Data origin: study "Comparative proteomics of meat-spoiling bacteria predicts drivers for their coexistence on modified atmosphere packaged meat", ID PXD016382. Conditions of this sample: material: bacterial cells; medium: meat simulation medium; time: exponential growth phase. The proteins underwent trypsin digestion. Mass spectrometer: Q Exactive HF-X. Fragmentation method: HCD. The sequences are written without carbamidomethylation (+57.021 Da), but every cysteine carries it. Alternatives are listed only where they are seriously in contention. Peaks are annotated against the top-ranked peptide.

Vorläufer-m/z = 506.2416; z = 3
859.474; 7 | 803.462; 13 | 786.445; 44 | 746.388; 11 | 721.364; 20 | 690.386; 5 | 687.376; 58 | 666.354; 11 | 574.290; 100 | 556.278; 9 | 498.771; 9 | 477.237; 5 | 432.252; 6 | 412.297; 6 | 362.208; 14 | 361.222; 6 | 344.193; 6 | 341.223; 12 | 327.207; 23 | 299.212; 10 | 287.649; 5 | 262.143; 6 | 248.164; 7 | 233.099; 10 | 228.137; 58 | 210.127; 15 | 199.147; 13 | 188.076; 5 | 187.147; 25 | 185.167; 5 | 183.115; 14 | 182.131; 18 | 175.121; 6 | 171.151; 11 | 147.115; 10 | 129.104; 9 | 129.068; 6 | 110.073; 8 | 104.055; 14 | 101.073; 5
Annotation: 175.121: y1 +R, 746.388: y6, 859.474: y7 +I, 498.771: y8++ +H, 233.099: a2, 104.055: imm(M), 110.073: imm(H)
Putative peptide: MEMEHINENTIR, probability 90%
Modifications: none
Elemental formula: C61H101N19O22S2
Precursor error: +14.5 ppm
Matched intensity: 10%
Measured neutral mass: 1515.703 Da
Residues whose order the peaks leave open: M1-E4, N7-I11